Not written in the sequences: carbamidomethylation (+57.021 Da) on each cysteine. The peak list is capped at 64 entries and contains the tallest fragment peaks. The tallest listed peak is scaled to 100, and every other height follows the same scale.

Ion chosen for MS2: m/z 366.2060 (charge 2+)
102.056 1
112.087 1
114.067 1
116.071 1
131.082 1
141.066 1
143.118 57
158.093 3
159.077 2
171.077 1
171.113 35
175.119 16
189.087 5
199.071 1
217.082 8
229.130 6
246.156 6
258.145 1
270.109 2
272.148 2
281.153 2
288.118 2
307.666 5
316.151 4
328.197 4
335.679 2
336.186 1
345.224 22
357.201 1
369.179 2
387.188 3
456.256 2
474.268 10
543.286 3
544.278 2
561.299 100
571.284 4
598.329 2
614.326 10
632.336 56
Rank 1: VASEVAR
Confidence: firm
Elemental formula: C30H54N10O11
Error: +0.1 ppm
Intensity explained: 97%
Backbone bonds with an ion: 6 of 6
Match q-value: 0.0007
Neutral mass: 730.397 Da
Stretches of unproven order: none
Ion assignments:
m/z 102.056: E immonium
m/z 112.087: R-NH3 immonium
m/z 131.082: int. AS-CO
m/z 141.066: int. AS-H2O
m/z 143.118: a2
m/z 158.093: y1-NH3
m/z 159.077: int. AS
m/z 171.113: b2
m/z 175.119: y1
m/z 189.087: int. SE-CO
m/z 199.071: int. SE-H2O
m/z 217.082: int. SE
m/z 229.130: y2-NH3
m/z 246.156: y2
m/z 258.145: b3
m/z 270.109: int. ASE-H2O
m/z 272.148: y5-H2O²⁺
m/z 281.153: y5²⁺
m/z 288.118: int. ASE
m/z 307.666: y6-H2O²⁺
m/z 316.151: int. SEV
m/z 328.197: y3-NH3
m/z 345.224: y3
m/z 357.201: precursor-H2O²⁺
m/z 369.179: b4-H2O
m/z 387.188: b4
m/z 456.256: y4-H2O
m/z 474.268: y4
m/z 543.286: y5-H2O
m/z 544.278: y5-NH3
m/z 561.299: y5
m/z 614.326: y6-H2O
m/z 632.336: y6

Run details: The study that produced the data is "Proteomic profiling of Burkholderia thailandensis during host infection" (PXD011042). The study's record names Homo sapiens and Burkholderia thailandensis. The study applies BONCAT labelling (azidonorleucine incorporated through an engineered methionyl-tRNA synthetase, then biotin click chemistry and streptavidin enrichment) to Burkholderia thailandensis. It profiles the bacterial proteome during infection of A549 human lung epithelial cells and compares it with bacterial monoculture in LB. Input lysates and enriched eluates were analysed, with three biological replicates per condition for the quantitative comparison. Click reaction with biotin-alkyne and streptavidin enrichment; short SDS-PAGE lane cut into 10 bands, in-gel trypsin digestion; nanoLC C18 coupled to Q Exactive, data-dependent top-15, label-free spectral counting. enzyme=trypsin. The spectra were recorded on Q Exactive.